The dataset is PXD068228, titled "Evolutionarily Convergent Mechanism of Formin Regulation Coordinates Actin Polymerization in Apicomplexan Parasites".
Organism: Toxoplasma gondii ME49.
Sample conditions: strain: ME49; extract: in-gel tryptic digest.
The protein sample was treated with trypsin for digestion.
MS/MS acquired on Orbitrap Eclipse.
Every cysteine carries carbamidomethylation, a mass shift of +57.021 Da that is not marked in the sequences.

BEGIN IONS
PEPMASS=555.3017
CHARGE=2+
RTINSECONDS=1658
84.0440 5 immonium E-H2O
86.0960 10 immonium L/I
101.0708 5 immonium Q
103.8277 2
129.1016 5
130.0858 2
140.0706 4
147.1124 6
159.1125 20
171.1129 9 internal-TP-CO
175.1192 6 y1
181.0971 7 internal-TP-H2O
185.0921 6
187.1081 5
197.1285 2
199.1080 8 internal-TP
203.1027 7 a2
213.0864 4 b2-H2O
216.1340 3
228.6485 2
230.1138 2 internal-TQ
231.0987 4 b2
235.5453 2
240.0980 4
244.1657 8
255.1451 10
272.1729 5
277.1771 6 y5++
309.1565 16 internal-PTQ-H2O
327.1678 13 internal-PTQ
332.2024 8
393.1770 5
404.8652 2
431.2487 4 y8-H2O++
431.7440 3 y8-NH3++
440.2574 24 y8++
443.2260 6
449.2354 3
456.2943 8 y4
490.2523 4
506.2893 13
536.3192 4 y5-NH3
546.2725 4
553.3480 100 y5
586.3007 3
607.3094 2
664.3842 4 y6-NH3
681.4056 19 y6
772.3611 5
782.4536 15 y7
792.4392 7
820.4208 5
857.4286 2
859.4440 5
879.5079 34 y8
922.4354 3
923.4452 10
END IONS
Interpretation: ETPTQPPAIR
Confidence: very high, 99%
Molecular formula: C48H80N14O16
Backbone bonds with an ion: 6 of 9
Organism: Toxoplasma gondii
Order taken from the database: E1-T2, P7-I9